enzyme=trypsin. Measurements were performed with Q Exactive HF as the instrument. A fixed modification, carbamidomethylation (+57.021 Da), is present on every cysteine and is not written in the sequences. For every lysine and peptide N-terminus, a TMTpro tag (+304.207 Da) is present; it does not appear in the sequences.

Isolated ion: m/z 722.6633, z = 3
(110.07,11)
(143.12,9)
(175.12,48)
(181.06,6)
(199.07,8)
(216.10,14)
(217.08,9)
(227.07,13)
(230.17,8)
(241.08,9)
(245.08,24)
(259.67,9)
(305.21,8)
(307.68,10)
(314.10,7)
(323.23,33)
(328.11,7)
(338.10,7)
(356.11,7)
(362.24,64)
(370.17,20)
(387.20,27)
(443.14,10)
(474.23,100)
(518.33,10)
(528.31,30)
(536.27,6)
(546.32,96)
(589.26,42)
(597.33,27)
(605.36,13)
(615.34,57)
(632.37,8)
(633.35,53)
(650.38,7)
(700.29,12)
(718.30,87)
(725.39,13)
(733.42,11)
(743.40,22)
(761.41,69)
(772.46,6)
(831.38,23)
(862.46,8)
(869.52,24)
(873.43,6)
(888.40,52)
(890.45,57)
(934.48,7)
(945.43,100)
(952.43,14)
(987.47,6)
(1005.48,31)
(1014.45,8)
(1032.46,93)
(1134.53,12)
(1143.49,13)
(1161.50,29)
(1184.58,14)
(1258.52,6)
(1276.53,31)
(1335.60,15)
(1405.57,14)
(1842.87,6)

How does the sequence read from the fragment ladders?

A precursor at m/z 722.6633 with charge 3+ means a neutral mass of 2164.968 Da.

Take water plus a proton (19.018) as the start and read the y series from the C-terminus:
y1 175.12: +156.10 = R
y3 387.20: +212.08 = possibly D + P
y4 474.23: +87.03 = S
y5 589.26: +115.03 = D
y6 718.30: +129.04 = E
y7 831.38: +113.08 = L/I
y8 888.40: +57.02 = G
y9 945.43: +57.03 = G
y10 1032.46: +87.03 = S
y11 1161.50: +129.04 = E
y12 1276.53: +115.03 = D
y13 1405.57: +129.04 = E
Last y ion to MH+: 760.41 = a gap that this step does not resolve

b series, read from the N-terminus, starting from a proton (1.007):
b1 362.24: +361.23 = G with the terminal +304.21
b3 546.32: +184.08 = possibly P + S
b4 633.35: +87.03 = S
b5 761.41: +128.06 = Q
b6 890.45: +129.04 = E
b7 1005.48: +115.03 = D
b8 1134.53: +129.05 = E
b? 1335.60: +201.07 = possibly N + S

Combined: G[gap 184.08]SQEDESGGLEDS[gap 212.08]R. These steps give only the mass of each gap. L = Leu or Ile.

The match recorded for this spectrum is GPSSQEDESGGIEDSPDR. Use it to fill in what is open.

184.08 = PS (calculated 184.085)
212.08 = PD (calculated 212.080)
Total: 2164.968 Da calculated, 2164.968 Da from the precursor.

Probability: 0.99
Fragment ions: 175.12 y1, 199.07 ES-H2O internal, 216.10 SQ internal, 217.08 ES internal, 227.07 ED-H2O internal, 245.08 ED internal, 305.21 intact tag, 362.24 b1, 370.17 y3-NH3, 387.20 y3, 474.23 y4, 518.33 a3, 528.31 b3-H2O, 546.32 b3, 589.26 y5, 605.36 a4, 615.34 b4-H2O, 633.35 b4, 700.29 y6-H2O, 718.30 y6, 733.42 a5, 743.40 b5-H2O, 761.41 b5, 831.38 y7, 862.46 a6, 873.43 b6-NH3, 888.40 y8, 890.45 b6, 945.43 y9, 987.47 b7-H2O, 1005.48 b7, 1014.45 y10-H2O, 1032.46 y10, 1134.53 b8, 1143.49 y11-H2O, 1161.50 y11, 1258.52 y12-H2O, 1276.53 y12, 1335.60 b11, 1405.57 y13